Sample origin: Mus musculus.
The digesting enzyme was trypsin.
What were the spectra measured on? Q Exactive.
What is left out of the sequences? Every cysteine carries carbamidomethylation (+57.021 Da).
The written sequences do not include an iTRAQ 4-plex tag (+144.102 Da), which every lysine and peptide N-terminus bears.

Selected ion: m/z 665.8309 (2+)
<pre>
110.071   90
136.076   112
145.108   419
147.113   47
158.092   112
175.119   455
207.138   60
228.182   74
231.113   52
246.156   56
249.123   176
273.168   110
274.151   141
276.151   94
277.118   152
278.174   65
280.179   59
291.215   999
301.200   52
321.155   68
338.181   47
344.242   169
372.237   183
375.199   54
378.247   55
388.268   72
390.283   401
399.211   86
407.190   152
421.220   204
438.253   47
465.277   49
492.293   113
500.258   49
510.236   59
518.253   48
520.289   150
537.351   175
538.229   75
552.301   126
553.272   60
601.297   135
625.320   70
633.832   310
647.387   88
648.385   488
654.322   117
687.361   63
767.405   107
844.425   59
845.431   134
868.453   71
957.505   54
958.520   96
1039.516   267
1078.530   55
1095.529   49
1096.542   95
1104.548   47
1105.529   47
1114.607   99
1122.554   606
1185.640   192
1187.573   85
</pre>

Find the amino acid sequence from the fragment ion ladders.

Neutral mass 1329.647 Da (precursor m/z 665.8309, 2+).

Reading the y ions from the C-terminus, with water plus a proton (19.018) as the start:
y1 175.119: +156.101 = R
y2 338.181: +163.062 = Y
y4 553.272: +215.091 = a gap that fits N + T, or Q + S (order open)
y5 654.322: +101.050 = T
y6 767.405: +113.083 = L/I
y7 868.453: +101.048 = T
y9 1039.516: +171.063 = a gap that fits G + N (order open)
Mass difference, last y ion to MH+: 291.14 = M(+15.99) with the terminal +144.10

The steps fix M(ox)[171.063 Da]TLT[215.091 Da]YR, where a mass stands for residues that they leave open. L is written for L/I.

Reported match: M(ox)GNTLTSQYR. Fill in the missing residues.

Gap 171.063 -> GN (171.064)
Gap 215.091 -> SQ (215.091)
Total: 1329.647 Da calculated, 1329.647 Da from the precursor.

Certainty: 99%
Peak labels: 175.119 y1 +R | 338.181 y2 +Y | 553.272 y4 +SQ | 654.322 y5 +T | 767.405 y6 +L | 868.453 y7 +T | 1039.516 y9 +GN | 158.092 y1-17 | 321.155 y2-17 | 375.199 y6-18^2 | 399.211 b3-64 | 500.258 b4-64 | 633.832 precursor-64^2 | 136.076 imm(Y) | 145.108 tag ion